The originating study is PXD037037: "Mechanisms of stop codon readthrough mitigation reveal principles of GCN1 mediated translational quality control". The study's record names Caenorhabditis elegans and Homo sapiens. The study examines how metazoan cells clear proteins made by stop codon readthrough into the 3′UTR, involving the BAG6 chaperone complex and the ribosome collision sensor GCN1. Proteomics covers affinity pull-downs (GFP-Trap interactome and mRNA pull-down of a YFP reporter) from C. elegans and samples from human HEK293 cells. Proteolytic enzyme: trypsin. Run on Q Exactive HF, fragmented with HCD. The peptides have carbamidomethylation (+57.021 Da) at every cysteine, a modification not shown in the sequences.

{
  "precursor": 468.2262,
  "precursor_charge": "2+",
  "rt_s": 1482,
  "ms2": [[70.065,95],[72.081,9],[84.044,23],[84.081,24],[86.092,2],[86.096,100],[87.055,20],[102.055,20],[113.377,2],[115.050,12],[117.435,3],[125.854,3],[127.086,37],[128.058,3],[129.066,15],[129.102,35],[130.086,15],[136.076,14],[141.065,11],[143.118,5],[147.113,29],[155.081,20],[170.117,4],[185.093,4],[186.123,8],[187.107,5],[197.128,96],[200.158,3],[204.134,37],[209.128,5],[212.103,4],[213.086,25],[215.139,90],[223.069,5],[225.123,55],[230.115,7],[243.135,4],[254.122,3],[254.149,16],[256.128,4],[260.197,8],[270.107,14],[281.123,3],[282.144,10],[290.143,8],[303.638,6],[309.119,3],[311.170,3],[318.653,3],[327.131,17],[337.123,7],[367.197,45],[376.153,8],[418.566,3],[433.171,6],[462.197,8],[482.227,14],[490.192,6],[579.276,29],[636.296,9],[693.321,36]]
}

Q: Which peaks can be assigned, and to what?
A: 147.113 is y1 | 204.134 is y2 | 367.197 is y3 | 482.227 is y4 | 579.276 is y5 | 290.143 is y5^2+ | 636.296 is y6 | 318.653 is y6^2+ | 693.321 is y7 | 243.135 is b2 | 129.102 is y1-H2O | 130.086 is y1-NH3 | 186.123 is y2-H2O | 187.107 is y2-NH3 | 225.123 is b2-H2O | 282.144 is b3-H2O | 102.055 is a1 | 215.139 is a2 | 87.055 is int(GG-CO) | 115.050 is int(GG) | 127.086 is int(GP-CO) | 155.081 is int(GP) | 185.093 is int(PD-CO) | 212.103 is int(GGP) | 213.086 is int(PD) | 270.107 is int(GPD) | 327.131 is int(GGPD) | 376.153 is int(PDY) | 433.171 is int(GPDY) | 70.065 is imm P | 84.044 is imm E-H2O | 84.081 is imm K-NH3 | 86.096 is imm L/I | 136.076 is imm Y

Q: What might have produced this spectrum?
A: ELGGPDYGK
Match probability: 99%

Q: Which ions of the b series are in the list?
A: b2.

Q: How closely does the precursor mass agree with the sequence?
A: Calculation gives m/z 468.2271, hence an error of -1.9 ppm.

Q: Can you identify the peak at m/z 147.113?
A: You are looking at y1 at m/z 147.113, which corresponds to the last residue (K), charge 1+.